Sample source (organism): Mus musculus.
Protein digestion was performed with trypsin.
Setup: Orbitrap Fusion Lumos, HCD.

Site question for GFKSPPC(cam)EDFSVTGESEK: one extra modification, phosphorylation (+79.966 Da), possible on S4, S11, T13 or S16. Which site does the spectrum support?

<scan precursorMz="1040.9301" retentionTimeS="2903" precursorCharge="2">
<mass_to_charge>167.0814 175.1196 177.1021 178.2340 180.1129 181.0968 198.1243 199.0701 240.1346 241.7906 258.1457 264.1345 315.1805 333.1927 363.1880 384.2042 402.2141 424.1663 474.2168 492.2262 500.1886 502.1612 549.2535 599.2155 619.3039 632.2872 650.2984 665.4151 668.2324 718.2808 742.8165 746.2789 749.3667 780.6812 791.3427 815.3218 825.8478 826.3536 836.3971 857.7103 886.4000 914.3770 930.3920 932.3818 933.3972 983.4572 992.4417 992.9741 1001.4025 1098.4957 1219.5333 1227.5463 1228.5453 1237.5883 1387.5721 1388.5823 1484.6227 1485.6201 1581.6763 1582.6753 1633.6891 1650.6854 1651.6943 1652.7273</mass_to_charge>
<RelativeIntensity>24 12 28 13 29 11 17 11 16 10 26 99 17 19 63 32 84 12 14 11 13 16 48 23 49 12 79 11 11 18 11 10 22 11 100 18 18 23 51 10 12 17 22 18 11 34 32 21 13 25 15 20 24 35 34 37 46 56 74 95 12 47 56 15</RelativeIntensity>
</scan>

Compatible with y14(2+) at 791.3427, y8 at 836.3971 and y14 at 1581.6763: S4. Not compatible: S11. For y6 at 650.2984, y14(2+) at 791.3427 and y14 at 1581.6763, S4 gives a match and placement on T13 gives none. Ion evidence (y6 at 650.2984, y14(2+) at 791.3427 and y14 at 1581.6763) fits S4, not S16. The modification resides on S4; written in full, GFKS(ph)PPC(cam)EDFSVTGESEK.

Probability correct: 99%
Fragment matches:
mz,ion
177.1021,a2
258.1457,y2-18
315.1805,b3-18
333.1927,b3
363.1880,y3
402.2141,b4-98
474.2168,y4-18
492.2262,y4
500.1886,b4
502.1612,int(PC(cam)ED)
549.2535,y5
599.2155,int(PPC(cam)ED)
632.2872,y6-18
650.2984,y6
742.8165,y13(2+)
746.2789,int(PPC(cam)EDF)
749.3667,y7
791.3427,y14(2+)
825.8478,y15-98(2+)
826.3536,y15-98(2+) isotope
836.3971,y8
983.4572,y9
1098.4957,y10
1227.5463,y11
1228.5453,y11 isotope
1387.5721,y12
1388.5823,y12 isotope
1484.6227,y13
1485.6201,y13 isotope
1581.6763,y14
1582.6753,y14 isotope
1650.6854,y15-98
1651.6943,y15-98 isotope